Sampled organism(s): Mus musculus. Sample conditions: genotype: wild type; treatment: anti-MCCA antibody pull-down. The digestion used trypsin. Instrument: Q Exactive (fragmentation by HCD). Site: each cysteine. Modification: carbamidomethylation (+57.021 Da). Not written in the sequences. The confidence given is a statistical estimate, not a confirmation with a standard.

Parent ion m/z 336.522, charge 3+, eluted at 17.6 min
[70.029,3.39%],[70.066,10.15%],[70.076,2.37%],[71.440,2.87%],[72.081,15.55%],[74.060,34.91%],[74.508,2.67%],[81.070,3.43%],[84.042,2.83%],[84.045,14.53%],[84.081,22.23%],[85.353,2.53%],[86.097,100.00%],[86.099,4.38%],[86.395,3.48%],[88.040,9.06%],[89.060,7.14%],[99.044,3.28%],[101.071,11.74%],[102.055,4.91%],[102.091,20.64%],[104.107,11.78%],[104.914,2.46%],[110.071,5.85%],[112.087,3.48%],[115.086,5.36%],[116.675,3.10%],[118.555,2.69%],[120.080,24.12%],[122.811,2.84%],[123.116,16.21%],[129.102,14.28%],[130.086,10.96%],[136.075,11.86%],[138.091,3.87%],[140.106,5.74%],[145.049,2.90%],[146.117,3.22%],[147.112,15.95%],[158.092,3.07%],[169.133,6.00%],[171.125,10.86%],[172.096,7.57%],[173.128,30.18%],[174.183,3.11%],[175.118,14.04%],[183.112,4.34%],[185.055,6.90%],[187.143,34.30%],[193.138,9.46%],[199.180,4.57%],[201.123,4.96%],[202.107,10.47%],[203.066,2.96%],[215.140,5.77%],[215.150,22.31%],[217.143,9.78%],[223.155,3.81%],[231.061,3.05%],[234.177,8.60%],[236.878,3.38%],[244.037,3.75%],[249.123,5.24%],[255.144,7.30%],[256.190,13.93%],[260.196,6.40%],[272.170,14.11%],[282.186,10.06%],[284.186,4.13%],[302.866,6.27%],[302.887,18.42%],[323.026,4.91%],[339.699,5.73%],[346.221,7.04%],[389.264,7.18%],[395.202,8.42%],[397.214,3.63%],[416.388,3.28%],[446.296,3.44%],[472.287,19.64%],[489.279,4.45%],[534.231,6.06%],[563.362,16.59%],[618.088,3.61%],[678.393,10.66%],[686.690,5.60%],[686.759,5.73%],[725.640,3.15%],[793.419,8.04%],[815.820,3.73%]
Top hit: TLDDFRIK
P(correct): 0.95
Alternatives: none in contention
Modifications: none; Chemical formula: C45H74N12O14; Theoretical neutral mass: 1006.5447 Da; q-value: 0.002; Source protein: Keratin, type I cytoskeletal 9 (KRT9, P35527); Location: 235-242; Peptide ends: one end was not made by the enzyme; Stretches of unproven order: T1-L2, F5-R6
Matched peaks: 74.060 (y1^2); 84.081 (imm K-NH3); 86.097 (imm L/I); 88.040 (imm D); 112.087 (imm R-NH3); 120.080 (imm F); 129.102 (y1-H2O); 130.086 (y1-NH3); 147.112 (y1); 187.143 (a2); 215.140 (b2); 260.196 (y2); 282.186 (y4^2); 339.699 (y5^2); 397.214 (y6^2); 534.231 (DDFR internal); 563.362 (y4); 678.393 (y5); 793.419 (y6)